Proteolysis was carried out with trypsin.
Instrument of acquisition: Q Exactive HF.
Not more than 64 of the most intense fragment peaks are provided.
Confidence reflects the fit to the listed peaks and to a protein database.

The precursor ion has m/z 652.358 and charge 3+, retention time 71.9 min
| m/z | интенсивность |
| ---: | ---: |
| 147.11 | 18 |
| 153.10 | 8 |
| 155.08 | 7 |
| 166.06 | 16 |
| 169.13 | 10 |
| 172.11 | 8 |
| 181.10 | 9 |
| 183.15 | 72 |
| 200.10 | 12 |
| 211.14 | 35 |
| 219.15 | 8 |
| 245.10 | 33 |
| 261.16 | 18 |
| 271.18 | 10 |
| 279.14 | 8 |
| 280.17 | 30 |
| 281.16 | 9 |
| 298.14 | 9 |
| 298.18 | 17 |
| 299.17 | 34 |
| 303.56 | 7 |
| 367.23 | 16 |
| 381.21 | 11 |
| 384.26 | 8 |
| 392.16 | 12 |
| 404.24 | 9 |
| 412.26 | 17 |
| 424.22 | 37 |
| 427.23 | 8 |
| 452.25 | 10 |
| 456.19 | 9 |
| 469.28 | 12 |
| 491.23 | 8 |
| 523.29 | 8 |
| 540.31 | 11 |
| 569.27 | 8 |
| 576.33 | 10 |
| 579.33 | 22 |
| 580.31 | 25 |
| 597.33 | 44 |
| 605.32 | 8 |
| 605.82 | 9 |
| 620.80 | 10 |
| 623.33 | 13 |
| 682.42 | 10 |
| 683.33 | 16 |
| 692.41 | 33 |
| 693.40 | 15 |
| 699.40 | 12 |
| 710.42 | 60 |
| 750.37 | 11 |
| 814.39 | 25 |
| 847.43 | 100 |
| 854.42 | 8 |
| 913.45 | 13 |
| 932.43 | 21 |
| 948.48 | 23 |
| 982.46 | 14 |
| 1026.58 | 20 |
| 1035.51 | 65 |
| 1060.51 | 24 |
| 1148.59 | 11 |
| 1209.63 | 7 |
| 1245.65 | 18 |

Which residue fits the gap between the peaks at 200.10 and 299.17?
The match is valine (V): gap 99.07, residue mass 99.07.

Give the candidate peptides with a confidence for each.
QAVLGAGLPISTPC(+71.04)TTINK (confidence 99%)

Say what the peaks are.
847.43,y7
183.15,internal-LP-CO
1035.51,y9
710.42,b8
597.33,b7
424.22,y7^2
211.14,internal-LP
299.17,b3
692.41,b8-H2O
280.17,internal-PIS-H2O
580.31,b7-NH3
948.48,y8
579.33,b7-H2O
147.11,y1
261.16,y2
1245.65,y11
298.18,internal-PIS
412.26,b4
693.40,b8-NH3
623.33,y11^2
200.10,b2
469.28,b5
750.37,y6
1148.59,y10
540.31,b6
682.42,a8
576.33,y5
452.25,b5-NH3
271.18,a3
281.16,b3-H2O
172.11,a2
523.29,b6-NH3
384.26,a4